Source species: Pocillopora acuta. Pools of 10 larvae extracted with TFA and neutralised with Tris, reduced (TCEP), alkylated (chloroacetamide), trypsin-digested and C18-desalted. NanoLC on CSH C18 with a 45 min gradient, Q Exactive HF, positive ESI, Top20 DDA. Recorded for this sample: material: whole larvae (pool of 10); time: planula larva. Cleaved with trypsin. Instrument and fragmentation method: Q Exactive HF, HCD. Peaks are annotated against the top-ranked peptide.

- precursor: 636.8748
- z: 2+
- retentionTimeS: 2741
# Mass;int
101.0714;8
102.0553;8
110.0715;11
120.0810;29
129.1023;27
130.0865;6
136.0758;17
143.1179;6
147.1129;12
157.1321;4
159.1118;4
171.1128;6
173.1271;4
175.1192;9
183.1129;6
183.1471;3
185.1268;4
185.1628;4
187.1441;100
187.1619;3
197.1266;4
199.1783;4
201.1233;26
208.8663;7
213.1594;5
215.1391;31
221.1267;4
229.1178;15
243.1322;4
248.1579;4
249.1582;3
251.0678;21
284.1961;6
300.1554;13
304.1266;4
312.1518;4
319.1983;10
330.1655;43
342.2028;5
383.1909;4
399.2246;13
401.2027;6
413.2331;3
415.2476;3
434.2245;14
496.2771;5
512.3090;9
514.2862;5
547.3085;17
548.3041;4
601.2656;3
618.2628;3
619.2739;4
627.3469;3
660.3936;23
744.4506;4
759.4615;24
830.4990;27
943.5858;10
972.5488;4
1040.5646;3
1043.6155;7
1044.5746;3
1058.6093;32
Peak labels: a2 at 187.1441, b3 at 330.1655, y10 at 1058.6093, b2 at 215.1391, y1-H2O at 129.1023, y8 at 830.4990, internal-LD-CO at 201.1233, y7 at 759.4615, y6 at 660.3936, y5 at 547.3085, internal-LD at 229.1178, y4 at 434.2245, internal-DLA at 300.1554, internal-DLAV at 399.2246, y1 at 147.1129, y9 at 943.5858, y3 at 319.1983, internal-AV-CO at 143.1179, y1-NH3 at 130.0865, internal-AV at 171.1128, internal-LDAT at 401.2027, internal-LAV at 284.1961, internal-VI at 213.1594, b5 at 514.2862, internal-LDL at 342.2028, b5-H2O at 496.2771, internal-VI-CO at 185.1628, b3-H2O at 312.1518, b2-H2O at 197.1266, internal-LA at 185.1268, y2 at 248.1579, internal-LA-CO at 157.1321
Proposed peptides:
1) TLDLAVILDATK (almost certain, 99%)
PTMs: none
Formula: C57H101N13O19
Calculated mass: 1271.7337 Da
Precursor error: +1.1 ppm
Bond coverage: 10 of 11
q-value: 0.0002